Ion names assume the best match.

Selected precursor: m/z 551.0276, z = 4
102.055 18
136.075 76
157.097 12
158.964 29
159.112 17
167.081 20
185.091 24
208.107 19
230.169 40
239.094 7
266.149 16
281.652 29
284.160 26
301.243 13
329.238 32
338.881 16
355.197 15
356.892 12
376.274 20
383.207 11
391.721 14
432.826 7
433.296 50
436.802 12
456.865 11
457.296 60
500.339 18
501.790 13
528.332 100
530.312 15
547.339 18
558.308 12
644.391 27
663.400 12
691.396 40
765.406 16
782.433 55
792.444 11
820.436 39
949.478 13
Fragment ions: 376.274 [y1], 433.296 [y2], 547.339 [y3], 644.391 [y4], 329.238 [b1], 457.296 [b2], 528.332 [b3], 691.396 [b4], 820.436 [b5], 949.478 [b6], 530.312 [y3-NH3], 301.243 [a1], 500.339 [a3], 663.400 [a4], 792.444 [a5], 157.097 [PS-CO internal], 167.081 [PS-H2O internal], 185.091 [PS internal], 266.149 [PSV-H2O internal], 284.160 [PSV internal], 355.197 [PSVA internal], 102.055 [Imm-E], 136.075 [Imm-Y], 230.169 [intact tag]
Top hit: [TMT6plex]-VQAYEEPSVASS[Phospho]PNGK[TMT6plex], probability 60%; else [TMT6plex]-VQAYEEPS[Phospho]VASSPNGK[TMT6plex], probability 20%; else [TMT6plex]-VQAYEEPSVAS[Phospho]SPNGK[TMT6plex], probability 15%
The site of the modification is ambiguous.
Protein match: Ribonucleases P/MRP protein subunit POP1 (POP1, Q99575) | Species: Homo sapiens

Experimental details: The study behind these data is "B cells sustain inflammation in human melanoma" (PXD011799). The origin of the sample is Homo sapiens. SDS lysis, FASP tryptic digestion, C18 desalting, TMT 10plex labelling, pooling, off-line high-pH reversed-phase fractionation (12 fractions), TiO2 phosphopeptide enrichment; nanoLC-MS/MS on Orbitrap Fusion Lumos. Recorded for this sample: material: EBV-immortalized B cells (peripheral blood and tumor-associated); extract: TiO2 phosphopeptide enrichment; fraction: 9. The protease used was trypsin. These are HCD spectra acquired on Orbitrap Fusion Lumos.